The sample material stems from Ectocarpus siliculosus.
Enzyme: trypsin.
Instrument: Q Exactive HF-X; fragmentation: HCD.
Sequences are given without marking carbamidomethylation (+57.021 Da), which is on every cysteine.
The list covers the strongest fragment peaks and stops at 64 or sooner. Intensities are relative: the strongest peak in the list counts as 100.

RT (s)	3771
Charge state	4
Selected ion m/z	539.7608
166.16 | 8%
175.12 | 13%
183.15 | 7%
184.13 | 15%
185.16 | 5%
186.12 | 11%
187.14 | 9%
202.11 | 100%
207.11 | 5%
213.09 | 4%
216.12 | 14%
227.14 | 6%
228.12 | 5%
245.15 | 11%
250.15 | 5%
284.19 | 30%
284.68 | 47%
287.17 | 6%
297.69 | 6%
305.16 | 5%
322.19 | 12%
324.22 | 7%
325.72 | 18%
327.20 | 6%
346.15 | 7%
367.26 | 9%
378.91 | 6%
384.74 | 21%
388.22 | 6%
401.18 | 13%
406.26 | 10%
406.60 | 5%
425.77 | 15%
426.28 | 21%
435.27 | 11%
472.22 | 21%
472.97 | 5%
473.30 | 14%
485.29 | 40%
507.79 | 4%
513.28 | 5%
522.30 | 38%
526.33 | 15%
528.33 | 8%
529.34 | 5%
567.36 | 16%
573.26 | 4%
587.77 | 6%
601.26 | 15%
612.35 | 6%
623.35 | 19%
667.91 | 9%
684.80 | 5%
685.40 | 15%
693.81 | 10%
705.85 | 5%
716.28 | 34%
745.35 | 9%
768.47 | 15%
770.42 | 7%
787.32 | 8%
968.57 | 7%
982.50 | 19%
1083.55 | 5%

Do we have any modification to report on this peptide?
Modifications to report: none.

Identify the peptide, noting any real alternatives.
RDEAEDATGKTPDFTSLFR
ID confidence: 99%

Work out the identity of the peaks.
y1 = 175.12 | y2 = 322.19 | y3 = 435.27 | y4 = 522.30 | y5 = 623.35 | y6 = 770.42 | y8 = 982.50 | y9 = 1083.55 | b3 = 401.18 | b4 = 472.22 | b5 = 601.26 | b6 = 716.28 | b7 = 787.32 | b11²⁺ = 587.77 | b13²⁺ = 693.81 | y2-NH3 = 305.16 | b13-H2O²⁺ = 684.80 | a5 = 573.26 | internal TGK = 287.17 | internal TGKT = 388.22

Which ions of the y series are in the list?
y1, y2, y3, y4, y5, y6, y8 and y9.